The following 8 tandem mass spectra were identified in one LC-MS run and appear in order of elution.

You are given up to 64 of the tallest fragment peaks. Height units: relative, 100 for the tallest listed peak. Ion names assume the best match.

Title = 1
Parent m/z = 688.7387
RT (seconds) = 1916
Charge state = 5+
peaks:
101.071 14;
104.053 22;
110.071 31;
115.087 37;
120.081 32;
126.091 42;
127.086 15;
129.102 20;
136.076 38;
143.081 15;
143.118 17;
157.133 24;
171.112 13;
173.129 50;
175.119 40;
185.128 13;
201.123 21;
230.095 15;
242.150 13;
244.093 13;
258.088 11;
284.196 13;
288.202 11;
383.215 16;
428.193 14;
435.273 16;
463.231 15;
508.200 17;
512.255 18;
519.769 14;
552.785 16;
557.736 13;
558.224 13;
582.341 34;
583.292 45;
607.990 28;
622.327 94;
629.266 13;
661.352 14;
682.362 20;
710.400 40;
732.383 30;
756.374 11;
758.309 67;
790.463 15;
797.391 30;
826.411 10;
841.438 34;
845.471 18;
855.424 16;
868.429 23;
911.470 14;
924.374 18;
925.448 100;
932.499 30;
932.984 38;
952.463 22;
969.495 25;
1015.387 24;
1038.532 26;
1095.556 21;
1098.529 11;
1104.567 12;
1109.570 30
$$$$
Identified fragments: 175.119 = y1, 383.215 = y3, 512.255 = y4, 583.292 = y5, 682.362 = y6, 797.391 = y7, 868.429 = y8, 925.448 = y9, 463.231 = y9++, 1038.532 = y10, 519.769 = y10++, 1109.570 = y11, 143.081 = b2, 558.224 = b5, 629.266 = b6, 758.309 = b7, 1015.387 = b9, 508.200 = b9++, 557.736 = b10++, 952.463 = b17++, 115.087 = a2, 157.133 = AI-CO internal, 171.112 = VA internal, 185.128 = AI internal, 230.095 = PC[Carbamidomethyl]-CO internal, 242.150 = GIA internal, 244.093 = GAD internal, 258.088 = PC[Carbamidomethyl] internal, 284.196 = IK[Acetyl] internal, 428.193 = PC[Carbamidomethyl]VA internal, 110.071 = imm H, 126.091 = imm K(ac)-NH3, 136.076 = imm Y, 143.118 = imm K(ac)
Candidates, best first: {"AAYDHAEPC[Carbamidomethyl]VAIIK[Acetyl]HANPC[Carbamidomethyl]GIAIGADVAEAHR": "high, 99%"}

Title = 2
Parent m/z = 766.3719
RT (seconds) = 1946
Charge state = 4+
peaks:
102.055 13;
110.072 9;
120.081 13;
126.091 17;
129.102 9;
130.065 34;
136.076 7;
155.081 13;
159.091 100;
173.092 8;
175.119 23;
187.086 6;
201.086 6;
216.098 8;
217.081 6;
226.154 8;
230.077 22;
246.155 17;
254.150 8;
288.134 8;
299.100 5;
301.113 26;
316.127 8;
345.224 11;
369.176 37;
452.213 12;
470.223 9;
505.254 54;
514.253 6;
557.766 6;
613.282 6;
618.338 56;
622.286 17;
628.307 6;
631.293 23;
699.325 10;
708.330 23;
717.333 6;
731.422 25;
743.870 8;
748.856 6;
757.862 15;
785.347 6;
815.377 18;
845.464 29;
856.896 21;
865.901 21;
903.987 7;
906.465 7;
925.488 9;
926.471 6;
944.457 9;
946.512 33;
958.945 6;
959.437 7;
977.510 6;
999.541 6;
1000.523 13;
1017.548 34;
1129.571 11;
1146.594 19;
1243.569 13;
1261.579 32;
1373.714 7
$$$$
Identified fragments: 175.119 = y1, 246.155 = y2, 345.224 = y3, 505.254 = y4, 618.338 = y5, 731.422 = y6, 845.464 = y7, 946.512 = y8, 1017.548 = y9, 1146.594 = y10, 201.086 = b2, 717.333 = b6, 944.457 = b8, 1261.579 = b11, 631.293 = b11++, 708.330 = b13++, 757.862 = b14++, 815.377 = b15++, 865.901 = b16++, 958.945 = b17++, 999.541 = y9-H2O, 1000.523 = y9-NH3, 1129.571 = y10-NH3, 699.325 = b6-H2O, 514.253 = b9-H2O++, 557.766 = b10-H2O++, 1243.569 = b11-H2O, 622.286 = b11-H2O++, 748.856 = b14-H2O++, 856.896 = b16-H2O++, 102.055 = a1, 173.092 = a2, 155.081 = PG internal, 216.098 = TN internal, 217.081 = SE internal, 254.150 = PGV internal, 288.134 = TW internal, 316.127 = WE internal, 369.176 = PGVD internal, 470.223 = PGVDT internal, 110.072 = imm H, 126.091 = imm K(ac)-NH3, 159.091 = imm W
Candidates, best first: {"EALHEHGK[Acetyl]TSEPGVDTWEATNLLC[Carbamidomethyl]VAR": "high, 99%"}

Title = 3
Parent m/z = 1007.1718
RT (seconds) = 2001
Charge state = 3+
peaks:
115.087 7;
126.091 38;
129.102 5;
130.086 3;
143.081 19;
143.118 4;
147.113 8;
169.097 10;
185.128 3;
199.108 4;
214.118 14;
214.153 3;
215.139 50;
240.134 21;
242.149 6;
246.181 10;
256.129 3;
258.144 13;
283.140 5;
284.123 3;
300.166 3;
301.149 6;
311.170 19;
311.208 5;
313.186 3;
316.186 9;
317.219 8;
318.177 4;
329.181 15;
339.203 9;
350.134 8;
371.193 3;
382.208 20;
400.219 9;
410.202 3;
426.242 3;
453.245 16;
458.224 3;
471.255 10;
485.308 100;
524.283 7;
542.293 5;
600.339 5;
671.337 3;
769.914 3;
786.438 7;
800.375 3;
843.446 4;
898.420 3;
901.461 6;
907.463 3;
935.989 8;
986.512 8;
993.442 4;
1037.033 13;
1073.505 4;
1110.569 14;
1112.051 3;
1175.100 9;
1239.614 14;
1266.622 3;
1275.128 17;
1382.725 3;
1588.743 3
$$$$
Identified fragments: 147.113 = y1, 246.181 = y2, 317.219 = y3, 485.308 = y5, 600.339 = y6, 786.438 = y8, 901.461 = y9, 1073.505 = y11, 1382.725 = y14, 769.914 = y15++, 843.446 = y16++, 935.989 = y18++, 986.512 = y19++, 1037.033 = y20++, 1110.569 = y21++, 1175.100 = y22++, 1239.614 = y23++, 1275.128 = y24++, 143.081 = b2, 214.118 = b3, 301.149 = b4, 471.255 = b5, 542.293 = b6, 671.337 = b7, 800.375 = b8, 129.102 = y1-H2O, 130.086 = y1-NH3, 1266.622 = y24-NH3++, 283.140 = b4-H2O, 453.245 = b5-H2O, 524.283 = b6-H2O, 115.087 = a2, 169.097 = PA internal, 214.153 = K[Acetyl]A-CO internal, 240.134 = PAA internal, 242.149 = K[Acetyl]A internal, 258.144 = SK[Acetyl] internal, 284.123 = DPA internal, 311.170 = ASK[Acetyl]-H2O internal, 329.181 = ASK[Acetyl] internal, 339.203 = PAAV internal, 371.193 = K[Acetyl]AE internal, 400.219 = AASK[Acetyl] internal, 458.224 = SK[Acetyl]AE internal, 126.091 = imm K(ac)-NH3, 143.118 = imm K(ac)
Candidates, best first: {"AAASK[Acetyl]AEEFTTGQFRPVIGDDSVDPAAVK": "high, 99%"}

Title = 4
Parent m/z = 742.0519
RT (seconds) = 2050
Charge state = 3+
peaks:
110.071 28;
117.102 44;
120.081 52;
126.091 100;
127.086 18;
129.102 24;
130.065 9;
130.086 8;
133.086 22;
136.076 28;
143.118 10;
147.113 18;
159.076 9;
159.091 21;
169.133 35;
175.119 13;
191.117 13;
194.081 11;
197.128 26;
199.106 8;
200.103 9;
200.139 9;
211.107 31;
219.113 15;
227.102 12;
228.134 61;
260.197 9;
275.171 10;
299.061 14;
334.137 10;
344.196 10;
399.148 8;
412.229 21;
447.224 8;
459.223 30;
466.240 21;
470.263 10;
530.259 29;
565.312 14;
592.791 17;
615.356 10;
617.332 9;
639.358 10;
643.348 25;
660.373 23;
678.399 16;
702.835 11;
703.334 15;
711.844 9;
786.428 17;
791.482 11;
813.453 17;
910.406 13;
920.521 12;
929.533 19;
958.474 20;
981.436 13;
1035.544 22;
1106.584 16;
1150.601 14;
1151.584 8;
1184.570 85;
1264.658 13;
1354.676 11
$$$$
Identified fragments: 147.113 = y1, 275.171 = y3, 412.229 = y4, 639.358 = y7, 786.428 = y8, 958.474 = y10, 1184.570 = y12, 592.791 = y12++, 1354.676 = y13, 228.134 = b2, 129.102 = y1-H2O, 130.086 = y1-NH3, 565.312 = y6-NH3, 211.107 = b2-NH3, 200.139 = a2, 334.137 = FDA internal, 344.196 = PVF internal, 399.148 = PEGD internal, 447.224 = FDAL internal, 459.223 = PVFD internal, 470.263 = DALK[Acetyl] internal, 530.259 = PVFDA internal, 643.348 = PVFDAL internal, 110.071 = imm H, 120.081 = imm F, 126.091 = imm K(ac)-NH3, 143.118 = imm K(ac)
Candidates, best first: {"VQPVFDALK[Acetyl]PEGDFGAVHAGK": "fairly high, 90%"}

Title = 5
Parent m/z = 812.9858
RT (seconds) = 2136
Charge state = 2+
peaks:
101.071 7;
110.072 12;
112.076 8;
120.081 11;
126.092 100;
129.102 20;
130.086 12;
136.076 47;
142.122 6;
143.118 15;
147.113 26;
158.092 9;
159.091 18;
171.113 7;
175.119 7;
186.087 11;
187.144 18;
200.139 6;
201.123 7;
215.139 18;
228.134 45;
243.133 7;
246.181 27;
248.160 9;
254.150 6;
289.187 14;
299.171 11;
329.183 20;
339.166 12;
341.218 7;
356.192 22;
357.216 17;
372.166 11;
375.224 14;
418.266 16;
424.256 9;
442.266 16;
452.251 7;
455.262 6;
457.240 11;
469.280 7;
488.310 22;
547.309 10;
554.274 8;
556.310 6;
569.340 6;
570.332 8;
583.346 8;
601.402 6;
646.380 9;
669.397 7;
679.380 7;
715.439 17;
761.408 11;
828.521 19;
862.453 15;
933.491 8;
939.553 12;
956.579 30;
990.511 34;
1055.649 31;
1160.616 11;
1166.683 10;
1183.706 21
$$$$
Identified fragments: 147.113 = y1, 246.181 = y2, 375.224 = y3, 488.310 = y4, 601.402 = y5, 715.439 = y6, 828.521 = y7, 956.579 = y8, 1055.649 = y9, 1183.706 = y10, 215.139 = b2, 442.266 = b4, 570.332 = b5, 669.397 = b6, 569.340 = b10++, 129.102 = y1-H2O, 130.086 = y1-NH3, 357.216 = y3-H2O, 939.553 = y8-NH3, 1166.683 = y10-NH3, 583.346 = y10-H2O++, 254.150 = b3-H2O, 424.256 = b4-H2O, 187.144 = a2, 329.183 = TGK[Acetyl] internal, 341.218 = VQL internal, 356.192 = GK[Acetyl]Q internal, 455.262 = GK[Acetyl]QV internal, 457.240 = TGK[Acetyl]Q internal, 469.280 = QVQL internal, 101.071 = imm Q, 126.092 = imm K(ac)-NH3, 143.118 = imm K(ac)
Candidates, best first: {"LTGK[Acetyl]QVQLNILEVK": "high, 99%"}

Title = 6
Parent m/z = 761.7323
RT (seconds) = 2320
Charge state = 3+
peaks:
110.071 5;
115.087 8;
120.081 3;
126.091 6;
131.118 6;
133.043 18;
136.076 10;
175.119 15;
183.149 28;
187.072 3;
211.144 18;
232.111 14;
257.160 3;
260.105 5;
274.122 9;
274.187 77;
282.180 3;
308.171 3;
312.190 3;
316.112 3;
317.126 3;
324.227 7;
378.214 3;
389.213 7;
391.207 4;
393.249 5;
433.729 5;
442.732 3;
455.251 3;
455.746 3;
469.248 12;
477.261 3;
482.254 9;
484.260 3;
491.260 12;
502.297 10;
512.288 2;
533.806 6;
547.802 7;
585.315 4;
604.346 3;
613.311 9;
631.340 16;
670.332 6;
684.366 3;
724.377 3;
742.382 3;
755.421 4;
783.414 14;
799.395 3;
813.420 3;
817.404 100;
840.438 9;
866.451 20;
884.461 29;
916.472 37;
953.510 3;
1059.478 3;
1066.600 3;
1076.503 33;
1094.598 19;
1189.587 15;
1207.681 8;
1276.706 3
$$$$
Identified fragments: 175.119 = y1, 274.187 = y2, 389.213 = y3, 502.297 = y4, 631.340 = y5, 817.404 = y7, 916.472 = y8, 1076.503 = y9, 1189.587 = y10, 613.311 = b5, 670.332 = b6, 783.414 = b7, 884.461 = b8, 442.732 = b8++, 491.260 = b9++, 1094.598 = b10, 547.802 = b10++, 1207.681 = b11, 604.346 = b11++, 684.366 = b12++, 257.160 = y2-NH3, 799.395 = y7-H2O, 1059.478 = y9-NH3, 866.451 = b8-H2O, 433.729 = b8-H2O++, 482.254 = b9-H2O++, 115.087 = a2, 585.315 = a5, 755.421 = a7, 1066.600 = a10, 183.149 = PI-CO internal, 187.072 = GE internal, 211.144 = PI internal, 232.111 = C[Carbamidomethyl]V-CO internal, 260.105 = C[Carbamidomethyl]V internal, 274.122 = LC[Carbamidomethyl] internal, 308.171 = K[Acetyl]H internal, 312.190 = LTP internal, 316.112 = GEE internal, 317.126 = C[Carbamidomethyl]VG internal, 324.227 = PIL internal, 484.260 = PILC[Carbamidomethyl] internal, 110.071 = imm H, 126.091 = imm K(ac)-NH3, 133.043 = imm C(cam), 136.076 = imm Y
Candidates, best first: {"AAYK[Acetyl]HGLTPILC[Carbamidomethyl]VGEELDVR": "high, 99%"}

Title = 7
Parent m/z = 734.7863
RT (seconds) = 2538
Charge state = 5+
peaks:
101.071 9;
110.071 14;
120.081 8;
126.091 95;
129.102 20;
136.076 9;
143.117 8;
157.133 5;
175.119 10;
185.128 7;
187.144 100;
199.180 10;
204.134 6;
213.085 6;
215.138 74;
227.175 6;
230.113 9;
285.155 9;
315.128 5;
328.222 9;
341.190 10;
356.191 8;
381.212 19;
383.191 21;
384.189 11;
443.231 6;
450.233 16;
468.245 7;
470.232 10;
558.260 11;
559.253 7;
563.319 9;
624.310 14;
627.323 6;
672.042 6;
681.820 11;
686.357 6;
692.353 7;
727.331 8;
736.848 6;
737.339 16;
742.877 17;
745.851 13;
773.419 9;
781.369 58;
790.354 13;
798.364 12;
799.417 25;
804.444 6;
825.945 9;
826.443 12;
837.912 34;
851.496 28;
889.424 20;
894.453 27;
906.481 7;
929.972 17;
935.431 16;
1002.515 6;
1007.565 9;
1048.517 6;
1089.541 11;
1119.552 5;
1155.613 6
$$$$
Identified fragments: 204.134 = y2, 341.190 = y3, 470.232 = y4, 727.331 = y7, 798.364 = y8, 935.431 = y9, 1048.517 = y10, 1119.552 = y11, 624.310 = y13++, 681.820 = y14++, 745.851 = y15++, 781.369 = y16++, 837.912 = y17++, 894.453 = y18++, 929.972 = y19++, 215.138 = b2, 328.222 = b3, 906.481 = b18++, 129.102 = y1-H2O, 736.848 = y15-H2O++, 737.339 = y15-NH3++, 187.144 = a2, 157.133 = AL-CO internal, 185.128 = AL internal, 199.180 = LI-CO internal, 227.175 = LI internal, 285.155 = NK[Acetyl] internal, 315.128 = AQD internal, 356.191 = ANK[Acetyl] internal, 101.071 = imm Q, 110.071 = imm H, 120.081 = imm F, 126.091 = imm K(ac)-NH3, 143.117 = imm K(ac)
Candidates, best first: {"TLITTAFAHGASVVSANK[Acetyl]ALIAQDGAALHAAADEHGK": "fairly high, 90%"}

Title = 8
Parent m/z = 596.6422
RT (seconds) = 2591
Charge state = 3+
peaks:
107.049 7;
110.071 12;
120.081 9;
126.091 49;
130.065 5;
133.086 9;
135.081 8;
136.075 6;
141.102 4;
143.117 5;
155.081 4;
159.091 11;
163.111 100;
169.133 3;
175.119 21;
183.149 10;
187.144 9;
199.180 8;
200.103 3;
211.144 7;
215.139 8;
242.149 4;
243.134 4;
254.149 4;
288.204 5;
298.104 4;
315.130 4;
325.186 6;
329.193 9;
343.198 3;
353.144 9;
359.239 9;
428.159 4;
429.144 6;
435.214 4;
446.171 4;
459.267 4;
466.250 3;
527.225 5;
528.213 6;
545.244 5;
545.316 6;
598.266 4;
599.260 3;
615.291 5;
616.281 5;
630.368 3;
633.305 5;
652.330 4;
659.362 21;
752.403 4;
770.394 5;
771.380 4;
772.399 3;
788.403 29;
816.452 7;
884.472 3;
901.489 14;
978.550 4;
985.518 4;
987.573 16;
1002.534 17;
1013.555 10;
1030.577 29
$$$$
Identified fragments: 175.119 = y1, 288.204 = y2, 359.239 = y3, 545.316 = y4, 659.362 = y5, 788.403 = y6, 901.489 = y7, 1002.534 = y8, 200.103 = b2, 315.130 = b3, 446.171 = b4, 545.244 = b5, 616.281 = b6, 770.394 = y6-H2O, 771.380 = y6-NH3, 985.518 = y8-NH3, 298.104 = b3-NH3, 428.159 = b4-H2O, 429.144 = b4-NH3, 527.225 = b5-H2O, 528.213 = b5-NH3, 598.266 = b6-H2O, 435.214 = b8-H2O++, 325.186 = AK[Acetyl]T-H2O internal, 343.198 = AK[Acetyl]T internal, 126.091 = imm K(ac)-NH3, 143.117 = imm K(ac), 159.091 = imm W
Candidates, best first: {"QADMVAK[Acetyl]TLENWAIR": "high, 99%"}

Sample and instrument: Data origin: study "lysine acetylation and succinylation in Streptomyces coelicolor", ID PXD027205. The specimen is from Streptomyces coelicolor. Conditions of this sample: strain: M145; material: mycelium cells; medium: TSB with 50 mM glucose; time: log phase, 2 days. The peptides come from proteins digested with trypsin. The spectra come from Q Exactive HF-X, and fragmentation was by HCD.